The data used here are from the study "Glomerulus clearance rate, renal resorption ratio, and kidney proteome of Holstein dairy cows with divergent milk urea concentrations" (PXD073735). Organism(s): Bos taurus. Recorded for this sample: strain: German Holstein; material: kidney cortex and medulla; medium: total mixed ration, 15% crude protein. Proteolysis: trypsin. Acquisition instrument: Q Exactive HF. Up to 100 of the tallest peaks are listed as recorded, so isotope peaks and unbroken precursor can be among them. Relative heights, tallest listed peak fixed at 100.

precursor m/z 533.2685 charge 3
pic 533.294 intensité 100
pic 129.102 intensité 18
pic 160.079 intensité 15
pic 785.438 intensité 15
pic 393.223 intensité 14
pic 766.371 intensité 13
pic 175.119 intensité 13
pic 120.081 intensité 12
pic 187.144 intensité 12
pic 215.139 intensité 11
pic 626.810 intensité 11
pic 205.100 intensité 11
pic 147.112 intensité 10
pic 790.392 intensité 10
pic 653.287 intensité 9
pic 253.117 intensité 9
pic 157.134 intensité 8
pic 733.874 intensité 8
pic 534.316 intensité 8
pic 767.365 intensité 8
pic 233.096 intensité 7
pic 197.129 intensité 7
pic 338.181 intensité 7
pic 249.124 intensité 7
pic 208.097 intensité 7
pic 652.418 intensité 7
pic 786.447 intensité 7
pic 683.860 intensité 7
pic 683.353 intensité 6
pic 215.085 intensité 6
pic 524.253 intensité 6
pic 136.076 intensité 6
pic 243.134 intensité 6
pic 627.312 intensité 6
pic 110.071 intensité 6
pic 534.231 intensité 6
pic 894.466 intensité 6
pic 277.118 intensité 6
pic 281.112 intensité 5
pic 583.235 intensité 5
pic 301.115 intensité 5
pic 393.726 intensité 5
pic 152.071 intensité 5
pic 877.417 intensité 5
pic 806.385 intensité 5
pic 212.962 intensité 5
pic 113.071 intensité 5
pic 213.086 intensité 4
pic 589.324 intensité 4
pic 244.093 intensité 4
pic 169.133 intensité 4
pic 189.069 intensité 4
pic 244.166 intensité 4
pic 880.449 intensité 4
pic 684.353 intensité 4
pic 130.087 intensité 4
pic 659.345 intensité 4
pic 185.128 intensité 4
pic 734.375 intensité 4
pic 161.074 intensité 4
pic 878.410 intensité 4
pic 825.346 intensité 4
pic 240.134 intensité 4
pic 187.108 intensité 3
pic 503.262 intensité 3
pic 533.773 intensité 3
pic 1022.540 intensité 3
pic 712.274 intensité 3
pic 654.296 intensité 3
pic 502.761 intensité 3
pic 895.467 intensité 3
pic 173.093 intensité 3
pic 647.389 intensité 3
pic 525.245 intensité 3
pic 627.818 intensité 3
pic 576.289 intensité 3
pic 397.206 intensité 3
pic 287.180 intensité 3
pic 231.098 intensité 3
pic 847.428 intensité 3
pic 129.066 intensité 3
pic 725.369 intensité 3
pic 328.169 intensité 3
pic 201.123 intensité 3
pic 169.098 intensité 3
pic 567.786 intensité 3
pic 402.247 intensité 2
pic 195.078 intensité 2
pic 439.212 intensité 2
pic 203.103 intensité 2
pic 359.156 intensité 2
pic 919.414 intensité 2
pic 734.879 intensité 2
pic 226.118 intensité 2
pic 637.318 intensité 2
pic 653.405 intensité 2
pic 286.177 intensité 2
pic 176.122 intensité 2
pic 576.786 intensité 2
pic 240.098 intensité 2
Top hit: MTITEQKLEGEYR
Posterior probability: 99%
Alternatives: none in contention
Mods: none
Calculated monoisotopic mass: 1596.7818 Da
Cleavages seen: 9 of 12
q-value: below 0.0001
Source protein: ATP binding cassette subfamily D member 3 (ABCD3, A0A3Q1LG95)
Precursor neutral mass: 1596.784 Da
Marked peaks: {"175.119": "y1", "338.181": "y2", "653.287": "y5", "766.371": "y6", "894.466": "y7", "576.289": "y9²⁺", "626.810": "y10²⁺", "683.353": "y11²⁺", "733.874": "y12²⁺", "233.096": "b2", "502.761": "y8-H2O²⁺", "725.369": "y12-NH3²⁺", "215.085": "b2-H2O", "328.169": "b3-H2O", "205.100": "a2", "359.156": "internal TEQ", "136.076": "immonium Y", "176.122": "y1 iso1", "503.262": "y8-H2O²⁺ iso1", "576.786": "y9²⁺ iso1", "627.312": "y10²⁺ iso1", "627.818": "y10²⁺ iso2", "654.296": "y5 iso1", "683.860": "y11²⁺ iso1", "734.375": "y12²⁺ iso1", "734.879": "y12²⁺ iso2", "895.467": "y7 iso1"}